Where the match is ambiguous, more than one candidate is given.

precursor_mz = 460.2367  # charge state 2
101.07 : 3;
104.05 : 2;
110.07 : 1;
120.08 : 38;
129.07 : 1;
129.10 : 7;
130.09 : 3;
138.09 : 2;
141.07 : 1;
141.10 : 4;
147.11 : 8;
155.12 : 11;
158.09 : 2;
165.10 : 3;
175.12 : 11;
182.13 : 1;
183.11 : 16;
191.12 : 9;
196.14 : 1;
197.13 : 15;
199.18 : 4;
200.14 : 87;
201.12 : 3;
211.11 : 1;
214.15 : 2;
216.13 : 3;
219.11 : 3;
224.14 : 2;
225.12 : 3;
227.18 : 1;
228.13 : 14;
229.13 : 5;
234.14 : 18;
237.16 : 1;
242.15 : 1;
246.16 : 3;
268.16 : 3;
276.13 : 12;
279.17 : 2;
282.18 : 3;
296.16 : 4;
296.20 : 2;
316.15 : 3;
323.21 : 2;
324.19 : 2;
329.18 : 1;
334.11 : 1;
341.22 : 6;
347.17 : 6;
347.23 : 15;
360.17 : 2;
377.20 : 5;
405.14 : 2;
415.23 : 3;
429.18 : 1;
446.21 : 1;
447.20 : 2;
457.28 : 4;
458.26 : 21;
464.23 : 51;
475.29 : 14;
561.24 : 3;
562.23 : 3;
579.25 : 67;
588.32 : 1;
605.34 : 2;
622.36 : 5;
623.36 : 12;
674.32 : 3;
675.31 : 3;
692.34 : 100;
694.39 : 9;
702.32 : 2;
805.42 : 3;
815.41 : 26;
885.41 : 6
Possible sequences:
#1 NLLDSMAR	0.99
Calculated monoisotopic mass: 918.4593 Da | Measured neutral mass: 918.459 Da
Annotation: 692.34: y6 | 200.14: a2 | 579.25: y5 | 464.23: y4 | 228.13: b2 | 175.12: y1 | 341.22: b3 | 229.13: y2-NH3 | 377.20: y3 | 199.18: internal LL-CO | 562.23: y5-NH3 | 674.32: b6 | 246.16: y2 | 675.31: y6-NH3 | 805.42: y7 | 316.15: internal LDS | 561.24: y5-H2O | 447.20: y4-NH3 | 324.19: b3-NH3 | 360.17: y3-NH3 | 158.09: y1-NH3 | 104.05: imm(M) | 323.21: b3-H2O | 405.14: internal DSMA | 211.11: b2-NH3 | 334.11: internal DSM | 446.21: y4-H2O | 227.18: internal LL

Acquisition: Enzymatic digestion was performed using trypsin. Analysis was carried out on Orbitrap Fusion Lumos.